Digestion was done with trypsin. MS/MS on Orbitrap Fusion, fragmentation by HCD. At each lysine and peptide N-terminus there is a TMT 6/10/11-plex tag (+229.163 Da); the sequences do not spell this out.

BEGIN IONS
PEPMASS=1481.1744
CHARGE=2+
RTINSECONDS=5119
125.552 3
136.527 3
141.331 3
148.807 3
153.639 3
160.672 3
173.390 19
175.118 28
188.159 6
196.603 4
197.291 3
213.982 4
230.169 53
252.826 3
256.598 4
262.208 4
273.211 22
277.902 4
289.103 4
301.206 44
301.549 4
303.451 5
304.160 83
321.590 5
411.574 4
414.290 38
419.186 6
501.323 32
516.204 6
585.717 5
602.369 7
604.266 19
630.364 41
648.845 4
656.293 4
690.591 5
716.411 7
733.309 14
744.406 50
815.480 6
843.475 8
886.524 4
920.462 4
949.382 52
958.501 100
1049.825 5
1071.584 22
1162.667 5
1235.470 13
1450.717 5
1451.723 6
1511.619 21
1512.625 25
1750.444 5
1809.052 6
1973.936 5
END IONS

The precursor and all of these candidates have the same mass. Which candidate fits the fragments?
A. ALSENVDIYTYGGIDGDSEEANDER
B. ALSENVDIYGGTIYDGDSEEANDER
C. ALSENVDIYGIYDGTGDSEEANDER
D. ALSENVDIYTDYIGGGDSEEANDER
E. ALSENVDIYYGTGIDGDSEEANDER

D. The number of matched b and y ions is 14 for A, 15 for B, 14 for C, 17 for D and 14 for E.

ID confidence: very strong
Ions assigned: 175.118 (y1), 230.169 (cleaved tag), 273.211 (a1), 301.206 (b1), 304.160 (y2), 414.290 (b2), 419.186 (y3), 501.323 (b3), 516.204 (y4-NH3), 602.369 (a4), 604.266 (y5), 630.364 (b4), 716.411 (a5), 733.309 (y6), 744.406 (b5), 815.480 (a6), 843.475 (b6), 949.382 (y8), 958.501 (b7), 1071.584 (b8), 1235.470 (y12), 1450.717 (b11), 1451.723 (b11 isotope), 1511.619 (y14), 1512.625 (y14 isotope)